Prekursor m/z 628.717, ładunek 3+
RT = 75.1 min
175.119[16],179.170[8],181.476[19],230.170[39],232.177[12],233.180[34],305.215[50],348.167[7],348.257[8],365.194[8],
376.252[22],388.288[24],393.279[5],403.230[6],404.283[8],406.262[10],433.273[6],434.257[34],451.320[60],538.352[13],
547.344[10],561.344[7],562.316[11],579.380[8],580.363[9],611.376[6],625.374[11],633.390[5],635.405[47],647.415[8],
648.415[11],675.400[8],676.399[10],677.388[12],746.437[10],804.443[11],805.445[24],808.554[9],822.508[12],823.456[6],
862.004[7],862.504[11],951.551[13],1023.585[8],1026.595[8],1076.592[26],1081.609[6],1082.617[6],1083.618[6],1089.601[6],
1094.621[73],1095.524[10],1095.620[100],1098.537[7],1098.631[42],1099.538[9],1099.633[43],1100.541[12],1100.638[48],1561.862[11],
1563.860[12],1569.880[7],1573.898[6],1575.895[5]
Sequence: [TMTpro]-AK[TMTpro]PSEQPSK[TMTpro]
Confidence: firm, 99%
Mods: a TMTpro tag on the N-terminus, a TMTpro tag on K2 and a TMTpro tag on K9
Molecular formula: C65[13C]21H145N15[15N]6O24
Calculated mass: 1883.1298 Da
Intensity explained: 24%
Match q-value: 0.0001
Protein: WASH complex subunit 2 (Washc2, Q6PGL7)
Location: 597-605
Observed mass: 1883.129 Da
Fragment ions: y1 = 451.320, y2 = 538.352, y3 = 635.405, y7 = 1076.592, b1 = 376.252, b2 = 808.554, b5^2+ = 561.344, b6^2+ = 625.374, y4-17 = 746.437, a1 = 348.257, tag ion = 305.215

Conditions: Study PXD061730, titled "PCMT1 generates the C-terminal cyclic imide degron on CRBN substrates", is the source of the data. The study's record names Homo sapiens and Mus musculus. The sample: run type: fraction series; material: hippocampus; tmt channels: wild type and Crbn knockout mice (4 each); fraction: 14. The proteins underwent trypsin digestion. MS2 spectra: HCD, acquired on Orbitrap Eclipse.